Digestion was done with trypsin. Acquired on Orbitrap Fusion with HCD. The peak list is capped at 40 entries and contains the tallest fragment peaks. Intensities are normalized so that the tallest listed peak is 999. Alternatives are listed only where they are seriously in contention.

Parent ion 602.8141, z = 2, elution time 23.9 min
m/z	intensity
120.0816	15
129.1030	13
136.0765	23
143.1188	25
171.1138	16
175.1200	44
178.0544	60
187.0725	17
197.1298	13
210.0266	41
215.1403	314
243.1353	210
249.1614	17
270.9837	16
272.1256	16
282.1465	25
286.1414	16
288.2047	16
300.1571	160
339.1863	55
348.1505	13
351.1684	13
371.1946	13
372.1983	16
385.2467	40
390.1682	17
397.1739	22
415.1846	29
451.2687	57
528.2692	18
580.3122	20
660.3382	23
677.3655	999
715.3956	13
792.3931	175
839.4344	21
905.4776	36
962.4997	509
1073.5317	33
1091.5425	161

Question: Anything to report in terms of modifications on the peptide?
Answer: No, nothing to report.

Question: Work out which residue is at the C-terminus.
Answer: R = arginine.

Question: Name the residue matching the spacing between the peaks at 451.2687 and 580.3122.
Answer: The gap comes to 129.0435. The residue that fits is glutamate (E), residue mass 129.0426.

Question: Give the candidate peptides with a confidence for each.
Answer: IEGLDPEYIR
Estimated probability: 99%

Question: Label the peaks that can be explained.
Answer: imm(Y) (136.0765), GL-CO internal (143.1188), GL internal (171.1138), y1 (175.1200), EG internal (187.0725), a2 (215.1403), b2 (243.1353), b3-H2O (282.1465), GLD internal (286.1414), y2 (288.2047), b3 (300.1571), y5++ (339.1863), PEY internal (390.1682), EGLD internal (415.1846), y3 (451.2687), b5 (528.2692), y4 (580.3122), y5-NH3 (660.3382), y5 (677.3655), y6 (792.3931), y7 (905.4776), y8 (962.4997), y9-H2O (1073.5317), y9 (1091.5425)

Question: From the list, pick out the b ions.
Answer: b2, b3 and b5.

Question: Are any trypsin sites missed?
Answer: Missed cleavages: none.

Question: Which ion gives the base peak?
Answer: m/z 677.3655 is assigned as y5, that is, the last 5 residues (PEYIR), charge 1+.

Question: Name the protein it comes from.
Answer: Strongly similar to thiamin biosynthesis protein ThiC (thiC_2, A0A2C9CCP6, Kuenenia stuttgartiensis), residues 22 to 31; number of other genes with the same peptide: 1.